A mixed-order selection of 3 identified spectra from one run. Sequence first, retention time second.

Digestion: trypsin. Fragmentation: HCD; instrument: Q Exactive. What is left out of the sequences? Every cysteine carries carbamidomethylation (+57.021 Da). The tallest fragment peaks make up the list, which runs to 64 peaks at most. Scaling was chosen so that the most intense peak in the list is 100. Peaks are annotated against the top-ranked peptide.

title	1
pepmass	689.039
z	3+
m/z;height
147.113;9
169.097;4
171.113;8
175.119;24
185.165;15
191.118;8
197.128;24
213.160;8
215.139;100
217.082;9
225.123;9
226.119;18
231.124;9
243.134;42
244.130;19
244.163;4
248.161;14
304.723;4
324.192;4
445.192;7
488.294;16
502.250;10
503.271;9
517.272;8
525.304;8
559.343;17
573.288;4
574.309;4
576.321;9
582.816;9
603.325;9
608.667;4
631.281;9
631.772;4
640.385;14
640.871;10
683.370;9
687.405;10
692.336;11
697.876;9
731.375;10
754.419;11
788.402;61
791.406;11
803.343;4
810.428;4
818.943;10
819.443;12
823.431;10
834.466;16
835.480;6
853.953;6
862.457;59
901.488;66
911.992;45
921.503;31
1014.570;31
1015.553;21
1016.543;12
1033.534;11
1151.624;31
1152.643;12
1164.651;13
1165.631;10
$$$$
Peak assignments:
215.139 → a2
901.488 → y8
788.402 → y7
862.457 → y15++
911.992 → y16++
243.134 → b2
1014.570 → y9
1151.624 → y10
175.119 → y1
244.130 → int(DK)
488.294 → y4
185.165 → int(IV-CO)
819.443 → y14++ isotope
754.419 → y13++
1033.534 → b9-H2O
731.375 → y6
818.943 → y14++
697.876 → y12++
225.123 → b2-H2O
683.370 → p-NH3+++
582.816 → b10++
217.082 → int(SE)
603.325 → y5
576.321 → y10++
517.272 → b9-H2O++
171.113 → int(IG)
213.160 → int(IV)
445.192 → int(SELD)
853.953 → y15-NH3++
324.192 → b3-H2O
810.428 → y14-NH3++
574.309 → b10-NH3++
Top hit: EIVSELDKHIIGQDNAKR [0.99]
RT (min): 18.8

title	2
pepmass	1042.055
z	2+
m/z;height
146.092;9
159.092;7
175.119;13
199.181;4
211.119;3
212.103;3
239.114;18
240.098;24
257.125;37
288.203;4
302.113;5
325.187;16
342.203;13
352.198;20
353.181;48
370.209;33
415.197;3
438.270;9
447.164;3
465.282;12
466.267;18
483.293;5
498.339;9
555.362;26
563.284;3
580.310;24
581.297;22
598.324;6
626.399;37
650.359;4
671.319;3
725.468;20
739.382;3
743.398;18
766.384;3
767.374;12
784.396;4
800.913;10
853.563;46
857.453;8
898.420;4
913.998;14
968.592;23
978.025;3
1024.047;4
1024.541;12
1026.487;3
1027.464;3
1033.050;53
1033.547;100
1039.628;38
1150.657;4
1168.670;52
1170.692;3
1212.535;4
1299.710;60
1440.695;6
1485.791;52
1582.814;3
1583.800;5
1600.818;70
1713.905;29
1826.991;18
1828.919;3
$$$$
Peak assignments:
1033.547 → p-NH3++
1600.818 → y14
1299.710 → y12
1033.050 → p-H2O++
1168.670 → y11
1485.791 → y13
353.181 → b3-NH3
853.563 → y8
1039.628 → y10
626.399 → y6
257.125 → b2
370.209 → b3
1713.905 → y15
555.362 → y5
240.098 → b2-NH3
580.310 → b5-H2O
968.592 → y9
581.297 → b5-NH3
352.198 → b3-H2O
725.468 → y7
239.114 → b2-H2O
1826.991 → y16
743.398 → y13++
466.267 → b4-NH3
325.187 → int(VAGP)
913.998 → y16++
175.119 → y1
342.203 → int(LID)
767.374 → b6-NH3
465.282 → b4-H2O
800.913 → y14++
498.339 → y4
857.453 → y15++
159.092 → W immonium
598.324 → b5
1440.695 → b12-NH3
483.293 → b4
1583.800 → y14-NH3
302.113 → int(DW)
1150.657 → y11-H2O
784.396 → b6
288.203 → y2
1212.535 → b10-H2O
650.359 → y12++
898.420 → b7-NH3
1582.814 → y14-H2O
766.384 → b6-H2O
1027.464 → b8-NH3
978.025 → y17++
415.197 → int(IDW)
Top hit: QQLIDWMEADKVAGPLLR [0.99]
RT (min): 39.4

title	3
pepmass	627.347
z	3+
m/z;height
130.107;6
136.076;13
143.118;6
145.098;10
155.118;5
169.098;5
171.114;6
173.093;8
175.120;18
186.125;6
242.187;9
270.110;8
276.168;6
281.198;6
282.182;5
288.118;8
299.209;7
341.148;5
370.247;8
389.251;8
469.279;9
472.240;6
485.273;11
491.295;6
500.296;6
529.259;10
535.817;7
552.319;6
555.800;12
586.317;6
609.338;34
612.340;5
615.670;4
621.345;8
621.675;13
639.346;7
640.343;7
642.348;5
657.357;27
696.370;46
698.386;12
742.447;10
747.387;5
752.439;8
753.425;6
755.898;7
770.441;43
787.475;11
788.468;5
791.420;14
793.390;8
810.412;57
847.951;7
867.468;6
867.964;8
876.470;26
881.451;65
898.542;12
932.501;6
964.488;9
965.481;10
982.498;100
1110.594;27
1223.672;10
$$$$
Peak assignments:
982.498 → y9
881.451 → y8
810.412 → y7
696.370 → y6
770.441 → b8
609.338 → y5
657.357 → b7
1110.594 → y10
876.470 → y17++
175.120 → y1
791.420 → y15++
136.076 → Y immonium
621.675 → p-NH3+++
555.800 → y10++
898.542 → b9
698.386 → y13++
485.273 → b5
965.481 → y9-NH3
1223.672 → y11
742.447 → a8
145.098 → int(TA-CO)
964.488 → y9-H2O
242.187 → int(LK)
288.118 → int(ADT)
173.093 → int(TA)
370.247 → b4
389.251 → y3
621.345 → p-H2O+++
752.439 → b8-H2O
270.110 → int(ADT-H2O)
793.390 → y7-NH3
867.964 → y17-NH3++
299.209 → b3
755.898 → y14++
535.817 → b11++
639.346 → b7-H2O
143.118 → int(GL-CO)
276.168 → y2
500.296 → b10++
491.295 → b10-H2O++
171.114 → int(GL)
586.317 → b6
552.319 → y4
281.198 → b3-H2O
186.125 → b2
867.468 → y17-H2O++
282.182 → b3-NH3
612.340 → y11++
169.098 → b2-NH3
747.387 → y14-NH3++
Top hit: KGLADTALKTANSGYLTR [0.99]
RT (min): 19.7